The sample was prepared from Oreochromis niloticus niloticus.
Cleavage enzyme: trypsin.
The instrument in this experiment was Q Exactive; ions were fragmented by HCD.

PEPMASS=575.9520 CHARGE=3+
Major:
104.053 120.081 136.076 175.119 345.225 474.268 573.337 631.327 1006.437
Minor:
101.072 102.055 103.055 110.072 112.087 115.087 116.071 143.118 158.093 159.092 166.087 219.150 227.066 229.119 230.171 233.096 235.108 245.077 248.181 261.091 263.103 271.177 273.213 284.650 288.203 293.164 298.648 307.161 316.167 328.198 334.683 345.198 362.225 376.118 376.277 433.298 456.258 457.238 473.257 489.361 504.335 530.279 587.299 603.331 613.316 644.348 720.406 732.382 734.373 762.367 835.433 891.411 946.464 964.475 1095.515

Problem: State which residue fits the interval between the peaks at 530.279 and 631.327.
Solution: Here the gap is 101.048, a match for threonine (T) with its residue mass of 101.048.

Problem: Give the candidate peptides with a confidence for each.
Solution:
1) [TMT6plex]-DQGTMEDFVEGLR [confident, 99%]

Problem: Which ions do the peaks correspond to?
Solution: 101.072: imm. Q; 102.055: imm. E; 104.053: imm. M; 112.087: imm. R-NH3; 120.081: imm. F; 158.093: y1-NH3; 175.119: y1; 227.066: int ED-H2O; 229.119: int VE; 230.171: tag ion; 233.096: int TM; 235.108: int DF-CO; 245.077: int ED; 261.091: int ME; 263.103: int DF; 271.177: y2-NH3; 288.203: y2; 328.198: y3-NH3; 345.198: b1; 345.225: y3; 376.118: int MED; 456.258: y4-H2O; 457.238: y4-NH3; 473.257: b2; 474.268: y4; 530.279: b3; 573.337: y5; 603.331: a4; 613.316: b4-H2O; 631.327: b4; 720.406: y6; 734.373: a5; 762.367: b5; 835.433: y7; 891.411: b6; 946.464: y8-H2O; 964.475: y8; 1006.437: b7; 1095.515: y9